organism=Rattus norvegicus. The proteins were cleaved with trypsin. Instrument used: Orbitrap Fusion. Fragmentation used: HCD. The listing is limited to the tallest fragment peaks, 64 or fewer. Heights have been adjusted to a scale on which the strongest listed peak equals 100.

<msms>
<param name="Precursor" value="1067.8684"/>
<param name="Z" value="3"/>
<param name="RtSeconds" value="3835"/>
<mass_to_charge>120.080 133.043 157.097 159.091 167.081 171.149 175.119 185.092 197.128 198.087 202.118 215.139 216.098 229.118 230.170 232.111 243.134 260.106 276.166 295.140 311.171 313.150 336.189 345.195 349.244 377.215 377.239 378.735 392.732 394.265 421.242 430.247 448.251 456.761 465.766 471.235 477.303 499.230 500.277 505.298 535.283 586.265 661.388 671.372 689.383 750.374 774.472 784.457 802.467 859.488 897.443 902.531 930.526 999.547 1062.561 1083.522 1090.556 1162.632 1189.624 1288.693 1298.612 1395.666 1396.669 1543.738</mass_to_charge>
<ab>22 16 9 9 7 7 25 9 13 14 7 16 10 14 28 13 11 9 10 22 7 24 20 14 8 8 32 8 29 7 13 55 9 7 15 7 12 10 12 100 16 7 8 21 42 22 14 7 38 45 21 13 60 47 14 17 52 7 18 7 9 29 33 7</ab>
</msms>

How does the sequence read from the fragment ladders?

Given a precursor m/z of 1067.8684 and a charge of 3+, the neutral mass equals 3200.583 Da.

The y ladder begins at 19.018 (water plus a proton) and is read from the C-terminus:
y1 175.119: +156.101 = R
y2 276.166: +101.047 = T
y3 377.215: +101.049 = T
y4 448.251: +71.036 = A
y5 535.283: +87.032 = S
y7 750.374: +215.091 = a gap that fits N + T, or Q + S (order open)
y8 897.443: +147.069 = F
y9 1083.522: +186.079 = W
y11 1298.612: +215.090 = a gap that fits N + T, or Q + S (order open)
y12 1395.666: +97.054 = P
Between the last y ion and the whole peptide (MH+): 1805.92 = residues left unassigned

b series, reading in from the N-terminus, initial value a proton (1.007):
b1 377.239: +376.232 = F with the terminal +229.16
b2 505.298: +128.059 = Q
b4 689.383: +184.085 = a gap that fits P + S (order open)
b5 802.467: +113.084 = L/I
b6 859.488: +57.021 = G
b7 930.526: +71.038 = A
b8 1090.556: +160.030 = C(+57.02)
b9 1189.624: +99.068 = V
b10 1288.693: +99.069 = V

Across the two ladders, b 1288.693 to the complement of y 1395.666: 518.24 = residues left unassigned

Putting the steps together: [TMT6plex]-FQ[gap 184.085]LGAC[Carbamidomethyl]VV[gap 518.24]P[gap 215.090]WF[gap 215.091]SATTR. This is not a full sequence. I and L are not distinguished.

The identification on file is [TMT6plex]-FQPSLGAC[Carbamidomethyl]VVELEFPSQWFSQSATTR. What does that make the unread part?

Gap 184.085 -> PS (184.085)
Gap 518.24 -> ELEF (518.238)
Gap 215.090 -> SQ (215.091)
Gap 215.091 -> SQ (215.091)
The whole peptide comes to 3200.580 Da, against 3200.583 measured.

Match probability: 0.99
Explained peaks: {"120.080": "Imm-F", "133.043": "Imm-C(cam)", "157.097": "int PS-CO", "159.091": "Imm-W", "167.081": "int PS-H2O", "175.119": "y1+", "185.092": "int PS", "198.087": "int SQ-H2O", "215.139": "int EL-CO", "216.098": "int SQ", "229.118": "int VE", "230.170": "tag ion", "232.111": "int C[Carbamidomethyl]V-CO", "243.134": "int EL", "260.106": "int C[Carbamidomethyl]V", "276.166": "y2+", "295.140": "int QPS-H2O", "313.150": "int QPS", "349.244": "a1+", "377.215": "y3+", "377.239": "b1+", "448.251": "y4+", "477.303": "a2+", "499.230": "int PSQW", "505.298": "b2+", "535.283": "y5+", "586.265": "int PSLGAC[Carbamidomethyl]", "661.388": "a4+", "671.372": "b4-H2O+", "689.383": "b4+", "750.374": "y7+", "774.472": "a5+", "784.457": "b5-H2O+", "802.467": "b5+", "859.488": "b6+", "897.443": "y8+", "902.531": "a7+", "930.526": "b7+", "1062.561": "a8+", "1083.522": "y9+", "1090.556": "b8+", "1189.624": "b9+", "1288.693": "b10+", "1298.612": "y11+", "1395.666": "y12+", "1396.669": "y12+ isotope"}